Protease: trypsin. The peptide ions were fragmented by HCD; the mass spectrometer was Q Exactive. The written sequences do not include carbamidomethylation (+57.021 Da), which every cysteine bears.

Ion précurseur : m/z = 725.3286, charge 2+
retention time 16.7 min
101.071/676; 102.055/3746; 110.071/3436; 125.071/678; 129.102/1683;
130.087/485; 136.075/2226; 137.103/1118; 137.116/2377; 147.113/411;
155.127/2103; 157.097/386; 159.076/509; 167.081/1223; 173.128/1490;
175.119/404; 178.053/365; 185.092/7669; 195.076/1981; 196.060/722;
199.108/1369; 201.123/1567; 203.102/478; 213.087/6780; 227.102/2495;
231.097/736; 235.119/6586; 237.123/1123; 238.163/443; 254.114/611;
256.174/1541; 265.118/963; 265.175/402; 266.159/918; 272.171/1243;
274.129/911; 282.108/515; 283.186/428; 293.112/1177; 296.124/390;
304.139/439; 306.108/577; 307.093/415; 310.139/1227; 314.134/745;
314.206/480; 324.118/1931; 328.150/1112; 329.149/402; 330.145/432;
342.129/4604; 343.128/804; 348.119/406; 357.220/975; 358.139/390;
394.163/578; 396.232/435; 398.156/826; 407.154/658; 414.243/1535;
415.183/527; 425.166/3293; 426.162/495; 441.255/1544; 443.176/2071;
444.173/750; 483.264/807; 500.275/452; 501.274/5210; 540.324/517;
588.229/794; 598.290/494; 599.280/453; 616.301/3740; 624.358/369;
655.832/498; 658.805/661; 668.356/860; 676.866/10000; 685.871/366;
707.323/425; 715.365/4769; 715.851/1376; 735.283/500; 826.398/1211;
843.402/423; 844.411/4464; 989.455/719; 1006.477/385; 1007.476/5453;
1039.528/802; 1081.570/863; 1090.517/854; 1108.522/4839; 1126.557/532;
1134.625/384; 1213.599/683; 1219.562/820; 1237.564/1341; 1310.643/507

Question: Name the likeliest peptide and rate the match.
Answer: DPETYEVDSGTTK(+8) (prob. 0.99)

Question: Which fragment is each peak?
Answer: y1 = 155.127, y2 = 256.174, y3 = 357.220, y4 = 414.243, y5 = 501.274, y6 = 616.301, y7 = 715.365, y8 = 844.411, y9 = 1007.476, y10 = 1108.522, y11 = 1237.564, b2 = 213.087, b3 = 342.129, b4 = 443.176, b6 = 735.283, y1-H2O = 137.116, y2-H2O = 238.163, y4-H2O = 396.232, y5-H2O = 483.264, y6-H2O = 598.290, y6-NH3 = 599.280, y8-H2O = 826.398, y10-H2O = 1090.517, y11-H2O = 1219.562, y12-H2O++ = 658.805, b2-H2O = 195.076, b3-H2O = 324.118, b4-H2O = 425.166, b5-H2O = 588.229, a2 = 185.092, a3 = 314.134, a4 = 415.183, GT internal = 159.076, PE-CO internal = 199.108, TT internal = 203.102, PE internal = 227.102, ET internal = 231.097, TY-CO internal = 237.123, TY internal = 265.118, YE internal = 293.112, PET-H2O internal = 310.139, PET internal = 328.150, ETY internal = 394.163, imm E = 102.055, imm Y = 136.075

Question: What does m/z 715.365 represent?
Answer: At m/z 715.365: y7, corresponding to the last 7 residues (VDSGTTK), charge 1+.

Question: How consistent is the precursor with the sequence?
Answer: The mass error is +1.9 ppm, as the calculated m/z is 725.3272.

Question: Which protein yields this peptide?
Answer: DNA-directed RNA polymerase I subunit RPA43 (POLR1F, Q3B726), residues 234 to 246.

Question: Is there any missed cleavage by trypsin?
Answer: No missed sites.